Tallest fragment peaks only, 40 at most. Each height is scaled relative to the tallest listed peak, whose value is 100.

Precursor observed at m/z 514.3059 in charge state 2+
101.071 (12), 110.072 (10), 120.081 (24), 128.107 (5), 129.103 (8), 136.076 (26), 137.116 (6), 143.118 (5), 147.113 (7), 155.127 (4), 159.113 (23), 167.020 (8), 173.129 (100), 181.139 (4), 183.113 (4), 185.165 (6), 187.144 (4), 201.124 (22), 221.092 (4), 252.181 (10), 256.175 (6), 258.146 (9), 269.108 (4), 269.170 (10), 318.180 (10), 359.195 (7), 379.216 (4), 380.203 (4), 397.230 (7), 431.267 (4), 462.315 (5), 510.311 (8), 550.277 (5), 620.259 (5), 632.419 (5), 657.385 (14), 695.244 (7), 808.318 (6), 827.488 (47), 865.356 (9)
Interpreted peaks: 173.129 -> a2 | 827.488 -> y8 | 120.081 -> imm F | 201.124 -> b2 | 657.385 -> y6 | 101.071 -> imm Q | 269.170 -> y3 | 318.180 -> int GLF | 258.146 -> b3 | 510.311 -> y5 | 397.230 -> y4 | 137.116 -> y1-H2O | 379.216 -> y4-H2O | 380.203 -> y4-NH3 | 155.127 -> y1 | 431.267 -> int GLFL | 183.113 -> b2-H2O
Possible peptides:
#1 TVGLFLQGGK[+8.0142] 0.99
Mass error: +1.9 ppm
Order not shown by the fragments: T1-V2

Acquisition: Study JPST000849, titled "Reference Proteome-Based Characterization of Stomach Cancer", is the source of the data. The sample is from Homo sapiens. Conditions of this sample: strain: SNU-1; material: cells; health: stomach cancer; fraction: fraction 7. Proteins were proteolysed with trypsin. Instrument = Q Exactive; fragmentation = HCD.